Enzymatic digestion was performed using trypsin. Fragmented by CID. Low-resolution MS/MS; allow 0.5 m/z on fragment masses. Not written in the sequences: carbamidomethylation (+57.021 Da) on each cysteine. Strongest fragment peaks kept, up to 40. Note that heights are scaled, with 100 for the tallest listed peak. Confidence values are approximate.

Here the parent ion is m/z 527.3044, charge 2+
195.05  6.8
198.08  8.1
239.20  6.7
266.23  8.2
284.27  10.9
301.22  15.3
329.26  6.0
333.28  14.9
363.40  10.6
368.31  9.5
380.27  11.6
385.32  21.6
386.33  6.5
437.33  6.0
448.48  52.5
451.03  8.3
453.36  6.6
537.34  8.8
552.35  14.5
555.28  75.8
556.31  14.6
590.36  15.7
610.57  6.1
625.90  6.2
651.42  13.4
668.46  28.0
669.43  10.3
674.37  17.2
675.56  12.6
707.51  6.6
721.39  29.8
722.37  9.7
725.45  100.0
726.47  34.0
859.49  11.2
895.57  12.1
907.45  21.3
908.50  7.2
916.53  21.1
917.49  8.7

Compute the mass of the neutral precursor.
Neutral mass = 2 × (m/z − 1.00728) = 1052.594 Da.

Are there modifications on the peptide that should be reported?
Nope.

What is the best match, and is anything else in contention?
  GTGLGLAVTHK | 99%

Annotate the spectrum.
284.27: y2 | 385.32: y3 | 555.28: y5 | 668.46: y6 | 725.45: y7 | 363.40: y7^2 | 895.57: y9 | 448.48: y9^2 | 329.26: b4 | 669.43: b8 | 907.45: b10 | 266.23: y2-H2O | 537.34: y5-H2O | 707.51: y7-H2O | 198.08: b3-H2O | 552.35: b7-H2O | 301.22: a4 | 368.31: b5-H2O or y3-NH3 | 651.42: b8-H2O or y6-NH3 | 556.31: y5 iso1 | 726.47: y7 iso1 | 908.50: b10 iso1

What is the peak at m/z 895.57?
The peak at m/z 895.57 is y9: the last 9 residues (GLGLAVTHK), charge 1+.

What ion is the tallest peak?
Ion: y7. m/z: 725.45. Corresponds to the last 7 residues (GLAVTHK), charge 1+.